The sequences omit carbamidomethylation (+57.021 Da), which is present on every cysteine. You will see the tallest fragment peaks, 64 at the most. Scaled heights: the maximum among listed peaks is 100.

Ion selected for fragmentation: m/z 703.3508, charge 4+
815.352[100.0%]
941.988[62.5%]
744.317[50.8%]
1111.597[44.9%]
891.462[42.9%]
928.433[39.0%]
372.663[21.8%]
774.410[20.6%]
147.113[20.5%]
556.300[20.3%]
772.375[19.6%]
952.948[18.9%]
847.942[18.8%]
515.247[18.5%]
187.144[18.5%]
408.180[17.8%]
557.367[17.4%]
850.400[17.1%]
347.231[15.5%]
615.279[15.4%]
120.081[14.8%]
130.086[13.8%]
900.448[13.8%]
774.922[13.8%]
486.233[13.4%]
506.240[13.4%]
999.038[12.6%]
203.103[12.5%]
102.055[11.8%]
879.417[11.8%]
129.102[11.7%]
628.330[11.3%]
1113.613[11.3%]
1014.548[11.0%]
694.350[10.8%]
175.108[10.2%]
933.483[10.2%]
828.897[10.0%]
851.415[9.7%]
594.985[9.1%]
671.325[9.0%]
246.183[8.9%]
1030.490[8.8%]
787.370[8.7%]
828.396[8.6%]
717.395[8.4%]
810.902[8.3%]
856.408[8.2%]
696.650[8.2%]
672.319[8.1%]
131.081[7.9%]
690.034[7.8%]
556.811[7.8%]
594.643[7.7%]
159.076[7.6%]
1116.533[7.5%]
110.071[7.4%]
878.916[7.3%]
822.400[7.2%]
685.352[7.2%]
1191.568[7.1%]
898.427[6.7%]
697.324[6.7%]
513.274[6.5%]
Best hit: (ac)-RSEAEEAITSFNGHKPPGSSEPITVK
Probability correct: 99%
Elemental formula: C121H192N34O43 | Precursor mass error: -5.0 ppm | Intensity explained: 69% | Backbone bonds with an ion: 15 of 25 | Protein: ELAV-like protein 1 (ELAVL1, Q15717) | Position in protein: 157-182 | Taxon: Homo sapiens
Labelled peaks:
* 147.113 = y1
* 246.183 = y2
* 347.231 = y3
* 557.367 = y5
* 1014.548 = y10
* 1111.597 = y11
* 556.300 = y11^2+
* 717.395 = y14^2+
* 774.410 = y15^2+
* 847.942 = y16^2+
* 891.462 = y17^2+
* 594.643 = y17^3+
* 941.988 = y18^2+
* 628.330 = y18^3+
* 486.233 = b4
* 615.279 = b5
* 744.317 = b6
* 372.663 = b6^2+
* 815.352 = b7
* 408.180 = b7^2+
* 928.433 = b8
* 515.247 = b9^2+
* 1116.533 = b10
* 850.400 = b15^2+
* 129.102 = y1-H2O
* 130.086 = y1-NH3
* 933.483 = y18-NH3^2+
* 506.240 = b9-H2O^2+
* 900.448 = a8
* 102.055 = imm. E
* 110.071 = imm. H
* 120.081 = imm. F

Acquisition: Source species: Homo sapiens. The peptides come from proteins digested with trypsin. Fragmentation type: HCD.